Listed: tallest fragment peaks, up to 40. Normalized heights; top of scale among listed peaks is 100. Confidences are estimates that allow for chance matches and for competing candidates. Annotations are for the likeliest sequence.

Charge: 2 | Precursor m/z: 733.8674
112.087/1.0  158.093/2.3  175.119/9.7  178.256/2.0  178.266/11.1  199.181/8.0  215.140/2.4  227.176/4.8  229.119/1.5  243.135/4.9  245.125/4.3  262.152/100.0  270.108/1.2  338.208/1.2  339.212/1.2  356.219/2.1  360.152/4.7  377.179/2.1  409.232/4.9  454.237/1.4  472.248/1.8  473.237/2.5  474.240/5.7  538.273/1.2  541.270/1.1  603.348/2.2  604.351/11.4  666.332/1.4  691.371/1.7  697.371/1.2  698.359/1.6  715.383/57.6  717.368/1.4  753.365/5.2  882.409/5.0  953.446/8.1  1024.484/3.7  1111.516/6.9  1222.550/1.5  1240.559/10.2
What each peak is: {"175.119": "y1 +R", "409.232": "y3 +PH", "538.273": "y4 +E", "666.332": "y5 +Q", "753.365": "y6 +S", "882.409": "y7 +Q(deam)", "953.446": "y8 +A", "1024.484": "y9 +A", "1111.516": "y10 +S", "1240.559": "y11 +E", "227.176": "b2 +II", "356.219": "b3 +E", "158.093": "y1-NH3", "1222.550": "y11-H2O", "338.208": "b3-H2O", "199.181": "a2", "112.087": "R-NH3 immonium"}
Putative peptide: IIESAAQ(deam)SQEPHR, 99%
Modified residues: deamidation on Q7 | Precursor mass error: +2.8 ppm | Matched intensity: 25% | Backbone bonds with an ion: 10 of 12 | Order not shown by the fragments: P11-H12

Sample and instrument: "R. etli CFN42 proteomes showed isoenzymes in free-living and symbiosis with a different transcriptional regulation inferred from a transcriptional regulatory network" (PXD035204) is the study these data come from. The analysed material came from Rhizobium etli CFN 42. Recorded for this sample: strain: CFN42; material: free-living cells; setting: free-living culture; time: 6 h growth; medium: minimal medium with ammonium chloride and succinate. Protease for the digest: trypsin. Setup: LTQ, HCD.